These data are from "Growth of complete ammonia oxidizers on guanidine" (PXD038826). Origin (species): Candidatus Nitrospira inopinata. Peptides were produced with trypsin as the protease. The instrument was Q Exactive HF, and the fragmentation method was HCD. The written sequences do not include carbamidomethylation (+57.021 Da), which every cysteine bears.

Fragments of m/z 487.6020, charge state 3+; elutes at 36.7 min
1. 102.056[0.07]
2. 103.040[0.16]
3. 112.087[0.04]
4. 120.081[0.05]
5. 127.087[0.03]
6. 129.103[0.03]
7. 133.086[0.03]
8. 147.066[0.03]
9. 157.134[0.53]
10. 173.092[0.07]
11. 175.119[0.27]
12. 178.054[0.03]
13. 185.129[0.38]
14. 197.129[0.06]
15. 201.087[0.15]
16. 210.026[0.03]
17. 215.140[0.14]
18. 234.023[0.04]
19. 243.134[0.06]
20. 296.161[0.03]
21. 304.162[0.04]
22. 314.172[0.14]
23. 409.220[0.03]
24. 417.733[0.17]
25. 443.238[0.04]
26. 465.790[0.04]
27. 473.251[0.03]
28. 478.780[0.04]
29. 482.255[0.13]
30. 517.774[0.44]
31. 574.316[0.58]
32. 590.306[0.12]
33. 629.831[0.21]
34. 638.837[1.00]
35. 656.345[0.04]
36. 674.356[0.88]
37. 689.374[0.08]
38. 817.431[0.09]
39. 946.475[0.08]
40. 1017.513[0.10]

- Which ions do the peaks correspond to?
  175.119 = y1, 304.162 = y2, 417.733 = y6++, 482.255 = y7++, 517.774 = y8++, 574.316 = y9++, 638.837 = y10++, 674.356 = y11++, 185.129 = b2, 314.172 = b3, 443.238 = y3-NH3, 590.306 = y4-NH3, 689.374 = y5-NH3, 817.431 = y6-NH3, 409.220 = y6-NH3++, 946.475 = y7-NH3, 473.251 = y7-H2O++, 1017.513 = y8-NH3, 629.831 = y10-H2O++, 296.161 = b3-H2O, 157.134 = a2, 173.092 = AE-CO internal, 201.087 = AE internal, 215.140 = EL-CO internal, 243.134 = EL internal, 102.056 = imm(E), 112.087 = imm(R-NH3), 120.081 = imm(F)

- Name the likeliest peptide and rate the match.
  #1 LAELAEQVFRER	very high

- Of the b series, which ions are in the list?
  b2 and b3.

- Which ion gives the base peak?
  The peak at m/z 638.837 belongs to y10++, i.e. the last 10 residues (ELAEQVFRER), charge 2+.

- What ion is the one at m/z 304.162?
  The peak at m/z 304.162 is assigned to y2, which represents the last 2 residues (ER), charge 1+.